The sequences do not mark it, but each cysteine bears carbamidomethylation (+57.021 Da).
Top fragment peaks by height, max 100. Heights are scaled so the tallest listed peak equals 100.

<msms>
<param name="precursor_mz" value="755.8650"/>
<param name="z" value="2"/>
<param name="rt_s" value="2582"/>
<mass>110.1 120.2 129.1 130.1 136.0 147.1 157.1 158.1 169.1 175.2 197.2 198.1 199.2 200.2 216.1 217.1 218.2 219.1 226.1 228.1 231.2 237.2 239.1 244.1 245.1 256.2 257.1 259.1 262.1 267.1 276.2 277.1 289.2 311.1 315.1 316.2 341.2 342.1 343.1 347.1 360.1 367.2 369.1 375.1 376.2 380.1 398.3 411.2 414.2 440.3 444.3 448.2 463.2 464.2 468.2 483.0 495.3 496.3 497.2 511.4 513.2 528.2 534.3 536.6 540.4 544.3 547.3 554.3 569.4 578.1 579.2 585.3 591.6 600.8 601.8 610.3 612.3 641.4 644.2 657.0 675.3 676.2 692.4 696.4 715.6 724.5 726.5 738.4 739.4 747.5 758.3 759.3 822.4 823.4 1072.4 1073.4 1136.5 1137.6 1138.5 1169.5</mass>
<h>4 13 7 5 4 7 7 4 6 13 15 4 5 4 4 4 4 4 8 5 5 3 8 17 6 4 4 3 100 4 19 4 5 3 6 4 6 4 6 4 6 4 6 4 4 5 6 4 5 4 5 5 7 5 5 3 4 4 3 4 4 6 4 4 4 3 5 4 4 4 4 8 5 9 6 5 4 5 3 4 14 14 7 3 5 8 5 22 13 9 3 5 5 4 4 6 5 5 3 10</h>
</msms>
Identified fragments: y1 = 147.1, y2 = 218.2, y3 = 289.2, y4 = 376.2, y5 = 463.2, y7 = 675.3, y8 = 822.4, y11 = 1136.5, b3 = 276.2, b5-H2O = 444.3, imm(F) = 120.2
Matches:
#1 GAFVSQVM[Oxidation]PN[Deamidated]SSAAK (prob. 85%)
Mods: oxidation on M8 and deamidation on N10; Molecular formula: C64H103N17O23S; Calculated mass: 1509.7133 Da; Intensity explained: 13%; Backbone bonds with an ion: 9 of 14; Precursor neutral mass: 1509.715 Da; Order taken from the database: G1-F3, S5-V7, P9-N10

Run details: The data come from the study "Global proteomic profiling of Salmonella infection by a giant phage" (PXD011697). The sample was obtained from Salmonella phage SPN3US. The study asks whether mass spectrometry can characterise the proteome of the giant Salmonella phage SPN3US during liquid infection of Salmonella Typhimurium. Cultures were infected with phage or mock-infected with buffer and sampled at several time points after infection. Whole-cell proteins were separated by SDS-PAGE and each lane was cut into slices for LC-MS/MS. The sample: material: cells; medium: M9CA medium with glucose. The protease here was trypsin. Spectra from Orbitrap Fusion Lumos. Low-resolution MS/MS; allow 0.5 m/z on fragment masses.